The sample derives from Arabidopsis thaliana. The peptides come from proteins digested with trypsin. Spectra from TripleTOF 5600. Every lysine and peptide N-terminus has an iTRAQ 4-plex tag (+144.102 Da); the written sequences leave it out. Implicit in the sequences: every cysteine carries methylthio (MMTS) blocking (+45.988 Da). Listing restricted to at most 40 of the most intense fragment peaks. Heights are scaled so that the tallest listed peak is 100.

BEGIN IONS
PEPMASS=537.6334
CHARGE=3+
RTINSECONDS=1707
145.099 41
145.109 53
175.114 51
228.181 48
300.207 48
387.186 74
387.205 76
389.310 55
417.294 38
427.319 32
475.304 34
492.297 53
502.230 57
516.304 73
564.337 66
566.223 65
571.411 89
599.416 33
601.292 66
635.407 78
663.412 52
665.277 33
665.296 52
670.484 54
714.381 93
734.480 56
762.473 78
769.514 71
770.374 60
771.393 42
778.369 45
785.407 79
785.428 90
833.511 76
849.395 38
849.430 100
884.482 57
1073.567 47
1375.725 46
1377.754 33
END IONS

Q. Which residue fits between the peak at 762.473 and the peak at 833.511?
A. The difference is 71.038, which corresponds to alanine (A), residue mass 71.037.

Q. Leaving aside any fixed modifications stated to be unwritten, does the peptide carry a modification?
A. Yes, list oxidation on M2 and oxidation on M9.

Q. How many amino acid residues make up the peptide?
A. The peptide has 11 residues.

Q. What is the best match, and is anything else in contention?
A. KM[+15.9949]VVALVDM[+15.9949]ER
Estimated probability: 0.99

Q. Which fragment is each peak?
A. 145.109: cleaved tag | 389.310: a1 | 564.337: b2 | 566.223: y4 | 601.292: y5-CH4SO | 635.407: a3 | 663.412: b3 | 665.296: y5 | 734.480: a4 | 762.473: b4 | 769.514: b5-CH4SO | 778.369: y6 | 785.407: y7-CH4SO | 833.511: b5 | 849.430: y7 | 884.482: y8-CH4SO

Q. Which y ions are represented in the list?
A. y4, y5, y6 and y7.

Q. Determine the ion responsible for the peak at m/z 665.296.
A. Ion: y5. m/z: 665.296. Corresponds to the last 5 residues (VDMER), charge 1+.

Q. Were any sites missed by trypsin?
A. 1 in total, after K1.

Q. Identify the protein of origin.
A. Dynamin-2A (DRP2A, Q9SE83), residues 477 to 487 (shared; other genes: 7).